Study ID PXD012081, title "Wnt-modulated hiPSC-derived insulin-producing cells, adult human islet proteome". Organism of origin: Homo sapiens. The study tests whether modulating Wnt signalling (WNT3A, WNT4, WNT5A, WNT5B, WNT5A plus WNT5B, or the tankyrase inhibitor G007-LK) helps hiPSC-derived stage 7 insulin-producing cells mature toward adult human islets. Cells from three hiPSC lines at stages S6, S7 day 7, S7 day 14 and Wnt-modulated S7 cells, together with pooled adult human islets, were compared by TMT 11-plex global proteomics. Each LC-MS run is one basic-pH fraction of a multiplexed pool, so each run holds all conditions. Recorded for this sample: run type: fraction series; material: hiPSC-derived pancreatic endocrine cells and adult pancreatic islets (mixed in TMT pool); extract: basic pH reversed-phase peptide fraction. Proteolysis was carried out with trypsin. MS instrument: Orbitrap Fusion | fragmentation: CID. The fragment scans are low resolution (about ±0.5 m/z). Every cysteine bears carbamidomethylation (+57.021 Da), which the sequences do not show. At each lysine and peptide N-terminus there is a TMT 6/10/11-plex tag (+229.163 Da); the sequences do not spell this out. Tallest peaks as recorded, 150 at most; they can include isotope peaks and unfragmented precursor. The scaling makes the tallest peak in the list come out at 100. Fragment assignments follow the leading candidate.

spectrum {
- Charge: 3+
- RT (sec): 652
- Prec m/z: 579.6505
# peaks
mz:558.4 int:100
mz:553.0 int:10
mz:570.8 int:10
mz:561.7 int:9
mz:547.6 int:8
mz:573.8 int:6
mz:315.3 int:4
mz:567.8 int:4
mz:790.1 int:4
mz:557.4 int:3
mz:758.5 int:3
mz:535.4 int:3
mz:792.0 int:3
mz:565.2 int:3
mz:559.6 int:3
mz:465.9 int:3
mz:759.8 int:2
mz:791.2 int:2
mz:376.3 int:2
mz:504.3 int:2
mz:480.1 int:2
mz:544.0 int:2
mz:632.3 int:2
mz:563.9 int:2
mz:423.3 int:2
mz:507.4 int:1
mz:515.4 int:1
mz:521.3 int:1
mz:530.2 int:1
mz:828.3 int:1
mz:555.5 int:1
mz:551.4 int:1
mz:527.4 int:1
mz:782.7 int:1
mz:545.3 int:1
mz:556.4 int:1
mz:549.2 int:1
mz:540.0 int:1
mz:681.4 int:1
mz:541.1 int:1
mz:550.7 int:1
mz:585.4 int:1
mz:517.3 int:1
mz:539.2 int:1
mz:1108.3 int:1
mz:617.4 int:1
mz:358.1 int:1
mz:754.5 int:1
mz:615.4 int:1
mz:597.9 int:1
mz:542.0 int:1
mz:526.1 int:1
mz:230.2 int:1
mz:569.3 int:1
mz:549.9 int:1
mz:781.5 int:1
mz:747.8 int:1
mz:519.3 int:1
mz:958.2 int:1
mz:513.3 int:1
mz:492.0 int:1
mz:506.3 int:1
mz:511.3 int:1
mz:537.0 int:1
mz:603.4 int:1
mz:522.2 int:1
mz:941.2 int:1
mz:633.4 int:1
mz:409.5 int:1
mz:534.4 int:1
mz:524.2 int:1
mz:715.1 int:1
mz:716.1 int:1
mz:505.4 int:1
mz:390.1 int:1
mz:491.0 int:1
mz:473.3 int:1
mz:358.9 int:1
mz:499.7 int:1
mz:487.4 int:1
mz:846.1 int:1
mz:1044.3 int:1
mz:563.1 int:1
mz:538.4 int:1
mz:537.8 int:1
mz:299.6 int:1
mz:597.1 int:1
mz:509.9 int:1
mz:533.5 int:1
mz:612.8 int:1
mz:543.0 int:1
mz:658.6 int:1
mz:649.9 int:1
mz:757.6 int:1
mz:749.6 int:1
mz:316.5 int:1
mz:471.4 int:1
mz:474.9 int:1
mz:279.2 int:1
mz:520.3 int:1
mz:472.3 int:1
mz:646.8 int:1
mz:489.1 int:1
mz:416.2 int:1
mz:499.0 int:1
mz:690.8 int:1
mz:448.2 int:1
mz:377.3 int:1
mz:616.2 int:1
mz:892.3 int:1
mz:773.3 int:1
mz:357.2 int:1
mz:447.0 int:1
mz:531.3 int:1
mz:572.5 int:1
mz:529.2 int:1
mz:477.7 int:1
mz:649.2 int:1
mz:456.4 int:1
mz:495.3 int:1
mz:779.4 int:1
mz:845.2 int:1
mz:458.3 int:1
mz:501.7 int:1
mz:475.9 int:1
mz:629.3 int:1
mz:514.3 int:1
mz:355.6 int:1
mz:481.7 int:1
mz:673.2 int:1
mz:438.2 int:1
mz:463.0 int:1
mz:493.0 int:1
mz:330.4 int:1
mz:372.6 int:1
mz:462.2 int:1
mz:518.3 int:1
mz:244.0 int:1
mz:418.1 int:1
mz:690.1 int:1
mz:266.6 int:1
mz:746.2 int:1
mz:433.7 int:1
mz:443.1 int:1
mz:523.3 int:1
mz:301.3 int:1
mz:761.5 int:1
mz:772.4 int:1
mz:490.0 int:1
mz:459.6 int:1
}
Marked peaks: 376.3 -> y1 +K, 504.3 -> y2 +Q, 315.3 -> b3^2 +QRD, 480.1 -> b6^2 +SEI, 553.0 -> b7^2 +M[Oxidation], 573.8 -> parent-18^3, 377.3 -> y1 isotope, 505.4 -> y2 isotope
Suggested sequence: QRDSEIM[Oxidation]QQK
Est. probability: 90%
Modifications: oxidation on M7; Theoretical neutral mass: 1735.9293 Da; Precursor mass error: +0.2 ppm; Explained intensity: 10%; Bonds covered: 5 of 9; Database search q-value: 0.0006; Protein: Small EDRK-rich factor 2 (SERF2, P84101); Taxon: Homo sapiens; Order taken from the database: Q1-D3, S4-I6